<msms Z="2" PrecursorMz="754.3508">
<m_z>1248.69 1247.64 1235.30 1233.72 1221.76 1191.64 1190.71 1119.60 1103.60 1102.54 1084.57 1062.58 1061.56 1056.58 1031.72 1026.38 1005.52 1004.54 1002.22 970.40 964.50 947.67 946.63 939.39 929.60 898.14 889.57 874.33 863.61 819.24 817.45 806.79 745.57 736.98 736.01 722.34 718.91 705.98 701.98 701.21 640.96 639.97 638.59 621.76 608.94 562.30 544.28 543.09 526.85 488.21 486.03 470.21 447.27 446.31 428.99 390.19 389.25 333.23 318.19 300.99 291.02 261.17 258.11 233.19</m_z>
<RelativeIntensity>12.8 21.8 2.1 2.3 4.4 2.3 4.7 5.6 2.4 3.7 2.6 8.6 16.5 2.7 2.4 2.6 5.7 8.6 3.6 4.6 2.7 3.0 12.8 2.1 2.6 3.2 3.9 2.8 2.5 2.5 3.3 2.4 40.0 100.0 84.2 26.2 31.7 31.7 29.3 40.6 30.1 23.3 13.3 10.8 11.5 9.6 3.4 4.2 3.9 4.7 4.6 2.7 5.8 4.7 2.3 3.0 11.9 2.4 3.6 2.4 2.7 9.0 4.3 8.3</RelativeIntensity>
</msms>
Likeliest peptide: M(+15.99)LGEDE(+57.02)GNTVLEK (tentative, 45%)
Peak assignments: 233.19 a2, 258.11 y2-H2O, 261.17 b2, 318.19 b3, 389.25 y3, 390.19 y3 isotope, 447.27 b4, 488.21 y4, 562.30 b5, 745.57 precursor-H2O 2+, 929.60 y8-NH3, 946.63 y8, 947.67 y8 isotope, 1061.56 y9, 1062.58 y9 isotope, 1102.54 b10-NH3, 1103.60 b10-NH3 isotope, 1119.60 b10, 1190.71 y10, 1191.64 y10 isotope, 1247.64 y11, 1248.69 y11 isotope

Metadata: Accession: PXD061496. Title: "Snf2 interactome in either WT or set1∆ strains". The origin of the sample is Saccharomyces cerevisiae. Sample details: material: Snf2-GFP affinity purification; extract: GFP nanobody pull-down, in-gel trypsin digest. Peptides were produced with trypsin as the protease. The spectra were recorded on Orbitrap Fusion. Fragment masses are of low resolution, good to about 0.5 m/z.